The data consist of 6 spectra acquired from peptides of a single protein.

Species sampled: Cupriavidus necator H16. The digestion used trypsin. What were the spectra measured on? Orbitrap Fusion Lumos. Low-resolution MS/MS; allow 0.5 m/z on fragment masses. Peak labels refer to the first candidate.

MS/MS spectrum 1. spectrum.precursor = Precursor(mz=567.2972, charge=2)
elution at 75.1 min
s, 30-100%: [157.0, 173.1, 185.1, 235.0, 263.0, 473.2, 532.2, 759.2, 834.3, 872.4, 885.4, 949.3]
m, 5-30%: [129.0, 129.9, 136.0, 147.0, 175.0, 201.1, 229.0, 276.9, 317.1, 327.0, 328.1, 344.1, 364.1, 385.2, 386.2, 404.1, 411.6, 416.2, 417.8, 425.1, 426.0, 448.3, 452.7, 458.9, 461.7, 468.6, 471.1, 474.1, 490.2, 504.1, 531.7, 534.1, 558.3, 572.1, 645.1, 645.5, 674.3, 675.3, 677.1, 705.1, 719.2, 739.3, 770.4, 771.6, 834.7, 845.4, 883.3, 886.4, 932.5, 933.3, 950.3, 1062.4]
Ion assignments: 129.0 (y1-H2O), 129.9 (y1-NH3), 147.0 (y1), 157.0 (a2), 185.1 (b2), 317.1 (y3), 416.2 (y4), 417.8 (y8 2+), 473.2 (y5), 474.1 (y5 isotope), 532.2 (y10 2+), 558.3 (parent-H2O 2+), 719.2 (y7), 834.3 (y8), 949.3 (y9), 950.3 (y9 isotope), 1062.4 (y10)
Potential peptides:
- ALDDM[+15.9949]VGVGLK - 99%

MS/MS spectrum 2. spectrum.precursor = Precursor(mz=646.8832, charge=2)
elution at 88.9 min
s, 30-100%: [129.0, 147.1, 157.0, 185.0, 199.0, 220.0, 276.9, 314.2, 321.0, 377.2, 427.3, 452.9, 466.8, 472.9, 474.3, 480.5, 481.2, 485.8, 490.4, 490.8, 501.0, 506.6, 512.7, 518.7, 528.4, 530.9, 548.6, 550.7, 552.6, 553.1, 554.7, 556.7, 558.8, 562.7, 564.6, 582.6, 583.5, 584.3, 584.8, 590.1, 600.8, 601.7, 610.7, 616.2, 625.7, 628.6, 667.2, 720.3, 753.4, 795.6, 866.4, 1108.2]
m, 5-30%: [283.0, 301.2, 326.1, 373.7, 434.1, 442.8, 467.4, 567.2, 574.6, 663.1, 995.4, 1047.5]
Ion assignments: 147.1 (y1), 157.0 (a2), 185.0 (b2), 314.2 (b3), 377.2 (y7 2+), 427.3 (b4), 434.1 (y8 2+), 474.3 (y4), 490.4 (y9 2+), 616.2 (y6), 753.4 (y7), 866.4 (y8), 1047.5 (b10)
Potential peptides:
- AIEILHAAEVVK - 99%

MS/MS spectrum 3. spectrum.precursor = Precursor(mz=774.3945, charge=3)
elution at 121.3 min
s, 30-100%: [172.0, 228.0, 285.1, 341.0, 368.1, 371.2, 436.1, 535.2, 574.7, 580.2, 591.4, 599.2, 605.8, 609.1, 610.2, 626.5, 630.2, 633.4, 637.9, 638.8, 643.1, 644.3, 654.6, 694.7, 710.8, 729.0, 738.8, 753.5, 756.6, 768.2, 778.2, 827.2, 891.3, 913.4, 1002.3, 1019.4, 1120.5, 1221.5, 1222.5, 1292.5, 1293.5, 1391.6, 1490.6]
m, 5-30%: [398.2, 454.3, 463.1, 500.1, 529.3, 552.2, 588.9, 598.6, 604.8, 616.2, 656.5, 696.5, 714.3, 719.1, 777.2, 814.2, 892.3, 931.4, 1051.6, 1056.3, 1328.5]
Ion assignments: 172.0 (b2), 285.1 (b3), 368.1 (b4-H2O), 436.1 (y3), 535.2 (y4), 696.5 (y12 2+), 777.2 (y6), 891.3 (y7), 892.3 (y7 isotope), 913.4 (b9-NH3), 1019.4 (y8), 1120.5 (y9), 1221.5 (y10), 1292.5 (y11), 1293.5 (y11 isotope), 1391.6 (y12), 1490.6 (y13)
Potential peptides:
- GNITFANLVVATTQNNQVM[+15.9949]NR - 99%

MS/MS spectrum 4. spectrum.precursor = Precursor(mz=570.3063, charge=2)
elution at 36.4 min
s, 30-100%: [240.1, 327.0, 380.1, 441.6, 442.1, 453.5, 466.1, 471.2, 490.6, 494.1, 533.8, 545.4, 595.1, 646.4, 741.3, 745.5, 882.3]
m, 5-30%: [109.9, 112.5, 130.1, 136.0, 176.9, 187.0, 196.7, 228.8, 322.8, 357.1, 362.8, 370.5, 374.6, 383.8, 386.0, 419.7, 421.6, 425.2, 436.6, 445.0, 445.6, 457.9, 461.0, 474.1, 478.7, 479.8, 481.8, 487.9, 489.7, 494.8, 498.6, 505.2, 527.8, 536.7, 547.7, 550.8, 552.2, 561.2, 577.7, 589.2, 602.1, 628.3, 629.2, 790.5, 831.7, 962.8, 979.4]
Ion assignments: 109.9 (immonium H), 130.1 (y1-NH3), 240.1 (b3-H2O), 441.6 (y8 2+), 494.1 (b5), 545.4 (y5), 561.2 (parent-H2O 2+), 595.1 (b6), 628.3 (y6-H2O), 646.4 (y6), 745.5 (y7), 882.3 (y8)
Potential peptides:
- SGIHVTPTAEK - 99%

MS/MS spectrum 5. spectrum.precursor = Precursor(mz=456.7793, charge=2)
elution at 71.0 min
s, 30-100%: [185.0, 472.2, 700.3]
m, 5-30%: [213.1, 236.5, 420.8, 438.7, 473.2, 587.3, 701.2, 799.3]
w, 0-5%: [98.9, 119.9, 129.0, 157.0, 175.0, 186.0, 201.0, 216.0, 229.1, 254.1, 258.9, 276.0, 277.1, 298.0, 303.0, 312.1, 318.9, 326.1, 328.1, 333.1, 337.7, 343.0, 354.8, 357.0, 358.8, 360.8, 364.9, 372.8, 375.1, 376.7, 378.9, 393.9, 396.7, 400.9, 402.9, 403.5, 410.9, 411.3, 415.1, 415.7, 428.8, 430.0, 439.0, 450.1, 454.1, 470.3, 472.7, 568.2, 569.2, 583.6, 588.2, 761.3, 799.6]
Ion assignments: 175.0 (y1), 185.0 (a2), 213.1 (b2), 236.5 (y4 2+), 276.0 (y2), 375.1 (y3), 472.2 (y4), 587.3 (y5), 588.2 (y5 isotope), 700.3 (y6), 701.2 (y6 isotope), 799.3 (y7)
Potential peptides:
- LVIDPVTR - 99%

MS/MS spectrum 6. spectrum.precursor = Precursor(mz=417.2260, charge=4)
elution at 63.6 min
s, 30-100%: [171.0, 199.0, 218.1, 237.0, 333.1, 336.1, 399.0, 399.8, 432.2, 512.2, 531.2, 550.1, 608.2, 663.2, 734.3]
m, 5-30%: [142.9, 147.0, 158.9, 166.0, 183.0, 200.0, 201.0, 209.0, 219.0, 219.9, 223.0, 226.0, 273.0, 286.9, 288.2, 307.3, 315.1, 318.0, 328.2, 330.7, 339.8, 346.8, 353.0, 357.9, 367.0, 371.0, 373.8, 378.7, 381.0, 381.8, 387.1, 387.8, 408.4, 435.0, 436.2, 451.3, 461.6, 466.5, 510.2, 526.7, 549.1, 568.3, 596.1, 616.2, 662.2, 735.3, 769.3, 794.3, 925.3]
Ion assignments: 147.0 (y1), 171.0 (a2), 199.0 (b2), 218.1 (y2), 333.1 (y3), 387.1 (y7 2+), 432.2 (y4), 531.2 (y5), 568.3 (b10 2+), 616.2 (y11 2+), 663.2 (b6), 734.3 (y13 2+)
Potential peptides:
- VVVHLDDDNKVVDAK - 99%

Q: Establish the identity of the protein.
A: NAD-reducing hydrogenase HoxS subunit beta (hoxH, P22320).

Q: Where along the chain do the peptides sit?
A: LVIDPVTR (5-12), VVVHLDDDNKVVDAK (19-33), ALDDMVGVGLK (76-86), SGIHVTPTAEK (87-97), AIEILHAAEVVK (346-357), GNITFANLVVATTQNNQVMNR (404-424).

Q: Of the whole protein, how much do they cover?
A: 78 of 488 residues, which is 16%.